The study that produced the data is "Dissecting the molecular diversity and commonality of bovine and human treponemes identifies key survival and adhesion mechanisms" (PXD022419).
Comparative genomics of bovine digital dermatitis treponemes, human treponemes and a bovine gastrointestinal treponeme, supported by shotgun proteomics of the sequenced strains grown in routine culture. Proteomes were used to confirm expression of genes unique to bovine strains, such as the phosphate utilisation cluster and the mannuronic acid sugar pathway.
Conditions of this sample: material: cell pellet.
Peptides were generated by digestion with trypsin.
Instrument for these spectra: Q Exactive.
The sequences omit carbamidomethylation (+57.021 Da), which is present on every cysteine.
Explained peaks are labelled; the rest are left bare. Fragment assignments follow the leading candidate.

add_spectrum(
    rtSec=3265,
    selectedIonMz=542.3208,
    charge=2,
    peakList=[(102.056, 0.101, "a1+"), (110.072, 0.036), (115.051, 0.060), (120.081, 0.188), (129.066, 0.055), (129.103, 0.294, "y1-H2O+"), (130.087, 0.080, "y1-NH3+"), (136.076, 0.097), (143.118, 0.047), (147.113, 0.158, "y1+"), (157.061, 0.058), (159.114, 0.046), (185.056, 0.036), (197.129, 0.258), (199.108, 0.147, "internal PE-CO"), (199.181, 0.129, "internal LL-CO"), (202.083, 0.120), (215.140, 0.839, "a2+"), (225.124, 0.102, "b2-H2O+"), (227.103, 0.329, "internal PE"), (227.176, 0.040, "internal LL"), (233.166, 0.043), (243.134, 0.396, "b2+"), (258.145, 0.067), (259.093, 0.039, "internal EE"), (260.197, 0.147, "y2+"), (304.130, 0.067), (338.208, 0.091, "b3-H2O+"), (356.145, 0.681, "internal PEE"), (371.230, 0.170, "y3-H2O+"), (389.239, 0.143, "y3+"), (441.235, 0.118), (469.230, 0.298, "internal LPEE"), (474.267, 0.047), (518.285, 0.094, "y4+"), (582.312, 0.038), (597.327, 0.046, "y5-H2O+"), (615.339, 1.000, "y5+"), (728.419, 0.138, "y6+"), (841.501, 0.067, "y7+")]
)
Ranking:
#1 ELLLPEELK (99%)
Modified residues: none; Formula: C50H86N10O16; Calculated mass: 1082.6223 Da; Precursor error: +4.4 ppm; Explained intensity: 80%; Cleavages seen: 7 of 8; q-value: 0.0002; From protein: Xaa-Pro aminopeptidase (HMPREF9195_01675, A0AA87NM14); Residues: 545-553; Neutral mass: 1082.627 Da